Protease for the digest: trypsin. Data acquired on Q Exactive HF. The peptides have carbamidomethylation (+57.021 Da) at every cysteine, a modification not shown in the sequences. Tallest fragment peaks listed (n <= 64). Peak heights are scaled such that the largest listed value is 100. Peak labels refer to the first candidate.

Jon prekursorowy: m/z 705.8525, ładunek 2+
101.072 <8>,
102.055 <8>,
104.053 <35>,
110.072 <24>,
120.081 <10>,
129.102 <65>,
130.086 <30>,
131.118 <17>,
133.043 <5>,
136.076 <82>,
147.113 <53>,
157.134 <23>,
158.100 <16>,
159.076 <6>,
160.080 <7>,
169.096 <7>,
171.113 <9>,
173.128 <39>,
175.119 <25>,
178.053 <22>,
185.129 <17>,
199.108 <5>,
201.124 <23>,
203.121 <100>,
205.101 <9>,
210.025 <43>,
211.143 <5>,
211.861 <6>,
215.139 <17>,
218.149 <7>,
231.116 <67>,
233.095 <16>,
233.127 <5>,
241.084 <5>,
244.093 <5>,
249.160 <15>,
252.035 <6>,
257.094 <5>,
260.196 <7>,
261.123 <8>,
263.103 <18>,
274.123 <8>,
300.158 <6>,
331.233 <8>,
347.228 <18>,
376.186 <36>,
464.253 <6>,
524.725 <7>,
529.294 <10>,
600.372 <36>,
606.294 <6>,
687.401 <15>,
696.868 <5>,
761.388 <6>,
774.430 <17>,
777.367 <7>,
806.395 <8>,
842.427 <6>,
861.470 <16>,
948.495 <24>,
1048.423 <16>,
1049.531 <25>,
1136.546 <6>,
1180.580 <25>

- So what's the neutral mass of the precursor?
  Neutral mass: 1409.690 Da; formula: (m/z − 1.00728) × 2.

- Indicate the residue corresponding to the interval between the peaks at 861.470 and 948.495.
  Between the peaks lies a gap of 87.025, matching serine (S), for which the residue mass is 87.032.

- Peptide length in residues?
  It has 14 residues.

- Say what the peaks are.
  147.113 [y1 +K], 260.196 [y2 +L], 347.228 [y3 +S], 600.372 [y6 +PGV], 687.401 [y7 +S], 774.430 [y8 +S], 861.470 [y9 +S], 948.495 [y10 +S], 1049.531 [y11 +T], 1180.580 [y12 +M], 231.116 [b2 +MV], 129.102 [y1-H2O], 130.086 [y1-NH3], 203.121 [a2], 104.053 [Imm-M]

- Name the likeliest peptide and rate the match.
  MVMTSSSSPGVSLK
ID confidence: confident, 99%

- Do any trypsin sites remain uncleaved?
  Missed sites: 0.

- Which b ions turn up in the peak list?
  b2.

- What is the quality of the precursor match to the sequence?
  Expected m/z 705.8520; deviation +0.7 ppm.